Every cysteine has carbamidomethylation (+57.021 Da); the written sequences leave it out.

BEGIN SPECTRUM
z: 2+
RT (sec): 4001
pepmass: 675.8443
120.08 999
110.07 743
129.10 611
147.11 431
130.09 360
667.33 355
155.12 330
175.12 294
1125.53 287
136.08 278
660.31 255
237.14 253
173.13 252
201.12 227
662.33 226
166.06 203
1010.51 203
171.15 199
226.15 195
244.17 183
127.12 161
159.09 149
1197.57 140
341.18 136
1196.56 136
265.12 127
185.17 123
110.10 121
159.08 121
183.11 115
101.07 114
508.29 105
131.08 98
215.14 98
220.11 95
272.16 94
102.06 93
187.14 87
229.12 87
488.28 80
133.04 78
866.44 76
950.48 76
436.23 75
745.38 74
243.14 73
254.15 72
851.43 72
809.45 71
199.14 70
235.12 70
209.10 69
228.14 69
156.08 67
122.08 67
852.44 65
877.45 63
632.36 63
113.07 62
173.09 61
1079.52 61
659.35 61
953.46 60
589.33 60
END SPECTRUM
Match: [Delta:H(2)C(2)]-KADGSYAAWLSR
Reliability: 65%
Not ruled out: another sequence or form (35%)
Observed mass: 1349.674 Da
Fragment annotation: 127.12: a1, 136.08: imm(Y), 155.12: b1, 159.09: imm(W), 175.12: y1, 226.15: b2, 341.18: b3, 632.36: y5, 667.33: precursor-NH3^2, 866.44: y7, 1010.51: y9, 1125.53: y10, 1196.56: y11, 1197.57: y11 isotope

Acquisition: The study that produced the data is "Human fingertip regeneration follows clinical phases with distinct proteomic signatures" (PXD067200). Biological source: Homo sapiens. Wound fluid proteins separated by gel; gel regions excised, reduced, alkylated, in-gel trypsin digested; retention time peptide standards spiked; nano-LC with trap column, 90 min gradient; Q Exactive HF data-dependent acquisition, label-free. Recorded for this sample: material: wound fluid; clinical group: fingertip amputation wound; treatment: silicone finger cap. Protease used: trypsin. Mass spectrometer used: Q Exactive HF.